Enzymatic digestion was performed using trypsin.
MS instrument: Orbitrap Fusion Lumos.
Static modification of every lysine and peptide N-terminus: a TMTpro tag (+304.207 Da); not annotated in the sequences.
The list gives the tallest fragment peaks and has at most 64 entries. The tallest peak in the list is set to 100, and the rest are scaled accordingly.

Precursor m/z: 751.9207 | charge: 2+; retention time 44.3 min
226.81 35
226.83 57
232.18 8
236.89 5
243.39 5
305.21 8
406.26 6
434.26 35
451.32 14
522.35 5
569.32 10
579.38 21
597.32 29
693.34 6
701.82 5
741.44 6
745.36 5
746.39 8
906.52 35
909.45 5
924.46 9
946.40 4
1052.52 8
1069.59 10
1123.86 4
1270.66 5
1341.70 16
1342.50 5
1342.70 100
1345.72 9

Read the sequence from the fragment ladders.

Precursor neutral mass is 1501.827 Da (m/z 751.9207, charge state 2+).

Reading the y ions from the C-terminus, with water plus a proton (19.018) as the start:
y1 451.32: +432.30 = K(+304.21)
y2 522.35: +71.03 = A
y3 579.38: +57.03 = G
y(n) 906.52: +327.14 = a gap, left open
y(n) 1069.59: +163.07 = Y
Delta mass, final y ion to intact peptide (MH+): 433.24 = E with the terminal +304.21

b-ion ladder, read starting at the N-terminus, from a single proton (1.007):
b1 434.26: +433.25 = E with the terminal +304.21
b2 597.32: +163.06 = Y
b(n) 924.46: +327.14 = a gap, left open
b(n) 1052.52: +128.06 = a gap that could be Q, or A + G
Remaining mass between the last b ion and MH+ - H2O: 432.30 = K(+304.21)

Together the steps give EY{327.14}GAK, with each open stretch written as its mass.

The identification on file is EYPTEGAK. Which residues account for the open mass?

327.14 = PTE (calculated 327.143)
Its calculated mass is 1501.827 Da, and the precursor gives 1501.827.

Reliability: confident, 99%
Explained peaks: 305.21 -> cleaved tag, 406.26 -> a1, 434.26 -> b1, 451.32 -> y1, 522.35 -> y2, 569.32 -> a2, 579.38 -> y3, 597.32 -> b2, 906.52 -> y6, 924.46 -> b5, 1052.52 -> b7, 1069.59 -> y7